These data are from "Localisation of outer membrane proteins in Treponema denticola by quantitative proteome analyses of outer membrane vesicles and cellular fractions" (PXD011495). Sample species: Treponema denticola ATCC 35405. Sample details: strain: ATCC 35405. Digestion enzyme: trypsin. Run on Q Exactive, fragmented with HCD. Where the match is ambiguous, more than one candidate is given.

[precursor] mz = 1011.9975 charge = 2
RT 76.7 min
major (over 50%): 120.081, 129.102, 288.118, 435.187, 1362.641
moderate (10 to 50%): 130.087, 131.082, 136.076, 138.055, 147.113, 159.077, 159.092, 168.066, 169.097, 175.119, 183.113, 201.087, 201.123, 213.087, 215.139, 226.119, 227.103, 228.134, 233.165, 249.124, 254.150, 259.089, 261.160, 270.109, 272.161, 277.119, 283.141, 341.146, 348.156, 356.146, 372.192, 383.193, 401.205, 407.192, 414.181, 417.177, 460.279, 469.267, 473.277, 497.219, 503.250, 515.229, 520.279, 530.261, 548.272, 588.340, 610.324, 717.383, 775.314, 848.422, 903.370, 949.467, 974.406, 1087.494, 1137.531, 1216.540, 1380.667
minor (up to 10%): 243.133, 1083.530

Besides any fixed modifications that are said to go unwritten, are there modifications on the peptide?
No modification to report.

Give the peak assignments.
m/z 147.113: y1
m/z 460.279: y4
m/z 588.340: y5
m/z 717.383: y6
m/z 848.422: y7
m/z 949.467: y8
m/z 1137.531: y10
m/z 1362.641: y12
m/z 201.123: b2
m/z 272.161: b3
m/z 401.205: b4
m/z 548.272: b5
m/z 129.102: y1-H2O
m/z 130.087: y1-NH3
m/z 183.113: b2-H2O
m/z 254.150: b3-H2O
m/z 383.193: b4-H2O
m/z 530.261: b5-H2O
m/z 520.279: a5
m/z 270.109: internal SAE-H2O
m/z 283.141: internal PQG
m/z 288.118: internal SAE
m/z 348.156: internal AEF
m/z 414.181: internal PQGM
m/z 435.187: internal SAEF
m/z 515.229: internal PQGMT
m/z 120.081: Imm-F

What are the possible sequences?
  ISAEFIPQGMTMEQALEK	99%